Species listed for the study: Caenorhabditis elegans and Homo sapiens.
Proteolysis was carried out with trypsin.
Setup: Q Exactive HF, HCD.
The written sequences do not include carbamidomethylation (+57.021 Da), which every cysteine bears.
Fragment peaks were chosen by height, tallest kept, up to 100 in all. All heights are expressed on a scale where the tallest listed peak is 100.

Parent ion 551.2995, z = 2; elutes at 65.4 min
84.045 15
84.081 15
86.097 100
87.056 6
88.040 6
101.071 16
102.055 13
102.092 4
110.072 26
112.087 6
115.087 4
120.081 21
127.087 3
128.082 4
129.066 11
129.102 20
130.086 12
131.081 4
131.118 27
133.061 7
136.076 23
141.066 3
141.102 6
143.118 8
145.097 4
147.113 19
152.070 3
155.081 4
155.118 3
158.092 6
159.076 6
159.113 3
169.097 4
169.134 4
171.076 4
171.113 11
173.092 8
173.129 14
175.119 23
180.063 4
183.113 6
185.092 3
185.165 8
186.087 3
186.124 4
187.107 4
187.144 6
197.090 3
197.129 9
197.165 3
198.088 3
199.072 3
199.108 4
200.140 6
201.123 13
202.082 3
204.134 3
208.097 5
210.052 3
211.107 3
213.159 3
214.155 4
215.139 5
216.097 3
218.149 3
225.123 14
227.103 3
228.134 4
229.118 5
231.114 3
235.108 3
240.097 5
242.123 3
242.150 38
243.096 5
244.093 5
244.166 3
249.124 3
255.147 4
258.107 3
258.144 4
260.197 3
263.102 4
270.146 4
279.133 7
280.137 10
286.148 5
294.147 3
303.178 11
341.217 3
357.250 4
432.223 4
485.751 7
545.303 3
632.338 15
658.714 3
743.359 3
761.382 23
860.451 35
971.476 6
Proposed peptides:
1) LQVESLEQR, probability 0.99
Mods: none | Molecular formula: C46H80N14O17 | Theoretical neutral mass: 1100.5826 Da | Precursor error: +1.7 ppm | Intensity explained: 41% | Bond coverage: 7 of 8 | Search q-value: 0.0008 | Protein: Peroxin-14 (CELE_H43I07.1, A0A168H995) | Position in protein: 131-139 | Organism: Caenorhabditis elegans | Measured neutral mass: 1100.584 Da | Stretches of unproven order: L1-Q2
Matched peaks:
immonium L/I	86.10
b2+	242.15
y7+	860.45
y1+	175.12
y6+	761.38
immonium Q	101.07
immonium E-H2O	84.05
y5+	632.34
b2-NH3+	225.12
immonium E	102.06
y2+	303.18
y8-H2O++	485.75
y8-NH3+	971.48
immonium R-NH3	112.09
y1-NH3+	158.09
y2-NH3+	286.15
y3+	432.22
a2+	214.16
y4+	545.30
b3+	341.22
y6-H2O+	743.36